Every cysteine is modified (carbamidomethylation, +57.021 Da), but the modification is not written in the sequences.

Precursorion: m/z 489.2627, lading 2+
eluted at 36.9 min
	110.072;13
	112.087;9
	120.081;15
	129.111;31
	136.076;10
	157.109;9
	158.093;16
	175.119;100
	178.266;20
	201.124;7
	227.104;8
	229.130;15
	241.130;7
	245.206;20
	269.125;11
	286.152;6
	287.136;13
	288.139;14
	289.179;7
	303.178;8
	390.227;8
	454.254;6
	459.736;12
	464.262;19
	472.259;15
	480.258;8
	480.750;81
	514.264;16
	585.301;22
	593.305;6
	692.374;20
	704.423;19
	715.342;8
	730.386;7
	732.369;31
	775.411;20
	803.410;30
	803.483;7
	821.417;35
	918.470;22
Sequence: REVEAFAR
Chance of being right: 99%
Lower-ranked matches: none in contention
Mods: none | Monoisotopic mass: 976.5090 Da | Mass error: +1.9 ppm | Explained intensity: 65% | Backbone bonds with an ion: 7 of 7 | Protein match: Probable oxidoreductase protein (RHE_CH00272, Q2KDJ1) | Location: 284-291 | Precursor neutral mass: 976.511 Da | Stretches of unproven order: none
Assignments:
	110.072;13 [unknown]
	112.087;9 [immonium R-17]
	120.081;15 [immonium F]
	129.111;31 [unknown]
	136.076;10 [unknown]
	157.109;9 [y(1)-18]
	158.093;16 [y(1)-17]
	175.119;100 [y(1)]
	178.266;20 [unknown]
	201.124;7 [unknown]
	227.104;8 [unknown]
	229.130;15 [y(2)-17]
	241.130;7 [unknown]
	245.206;20 [unknown]
	269.125;11 [b(2)-17]
	286.152;6 [b(2)]
	287.136;13 [unknown]
	288.139;14 [unknown]
	289.179;7 [unknown]
	303.178;8 [unknown]
	390.227;8 [unknown]
	454.254;6 [unknown]
	459.736;12 [unknown]
	464.262;19 [y(4)]
	472.259;15 [unknown]
	480.258;8 [parent-18(2+)]
	480.750;81 [parent-17(2+)]
	514.264;16 [b(4)]
	585.301;22 [b(5)]
	593.305;6 [y(5)]
	692.374;20 [y(6)]
	704.423;19 [unknown]
	715.342;8 [b(6)-17]
	730.386;7 [unknown]
	732.369;31 [b(6)]
	775.411;20 [a(7)]
	803.410;30 [b(7)]
	803.483;7 [unknown]
	821.417;35 [y(7)]
	918.470;22 [unknown]

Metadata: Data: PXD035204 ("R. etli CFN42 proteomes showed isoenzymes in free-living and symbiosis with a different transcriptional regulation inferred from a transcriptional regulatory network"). Species of origin: Rhizobium etli CFN 42. Enzyme: trypsin. Instrument: LTQ, HCD.